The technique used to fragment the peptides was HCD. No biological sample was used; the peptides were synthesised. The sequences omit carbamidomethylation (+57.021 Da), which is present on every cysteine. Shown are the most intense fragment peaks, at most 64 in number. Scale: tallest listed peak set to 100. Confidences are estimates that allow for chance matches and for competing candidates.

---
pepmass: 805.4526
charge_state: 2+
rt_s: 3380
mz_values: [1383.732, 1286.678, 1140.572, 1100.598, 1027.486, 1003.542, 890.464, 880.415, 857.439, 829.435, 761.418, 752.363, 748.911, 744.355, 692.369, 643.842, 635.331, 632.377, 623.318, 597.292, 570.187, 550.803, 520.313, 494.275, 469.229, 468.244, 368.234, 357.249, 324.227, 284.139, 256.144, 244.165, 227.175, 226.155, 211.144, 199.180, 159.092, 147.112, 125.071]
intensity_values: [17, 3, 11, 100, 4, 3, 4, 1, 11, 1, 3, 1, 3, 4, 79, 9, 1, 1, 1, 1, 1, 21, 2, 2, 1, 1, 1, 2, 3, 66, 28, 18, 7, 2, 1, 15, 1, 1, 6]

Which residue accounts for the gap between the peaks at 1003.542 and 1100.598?
The gap is 97.056, which matches proline (P), residue mass 97.053.

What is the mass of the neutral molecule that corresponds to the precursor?
A neutral mass of 1608.891 Da follows from (m/z − 1.00728) × 2.

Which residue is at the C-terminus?
Lysine (K)

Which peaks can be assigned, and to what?
147.112 = y1 +K, 244.165 = y2 +P, 357.249 = y3 +I, 632.377 = y5 +QF, 761.418 = y6 +E, 890.464 = y7 +E, 1003.542 = y8 +L, 1100.598 = y9 +P, 550.803 = y9^2, 1286.678 = y10 +W, 643.842 = y10^2, 1383.732 = y11 +P, 692.369 = y11^2, 748.911 = y12^2 +I, 227.175 = b2 +LI, 324.227 = b3 +P, 226.155 = y2-H2O, 635.331 = y10-NH3^2, 199.180 = a2, 211.144 = int(IP), 256.144 = int(PW-CO), 284.139 = int(PW), 469.229 = int(PLEE), 494.275 = int(IPWP), 597.292 = int(PLEEQ), 623.318 = int(PWPLE), 744.355 = int(PLEEQF), 752.363 = int(PWPLEE), 159.092 = imm(W)

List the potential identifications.
LIPWPLEEQFIPK
Confidence: 99%

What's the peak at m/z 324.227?
m/z 324.227 is assigned as b3, that is, the first 3 residues (LIP), charge 1+.

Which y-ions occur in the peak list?
y1, y2, y3, y5, y6, y7, y8, y9, y10, y11 and y12.

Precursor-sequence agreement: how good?
Taking 805.4531 as the calculated m/z, the error equals -0.6 ppm.

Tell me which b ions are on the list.
b2 and b3.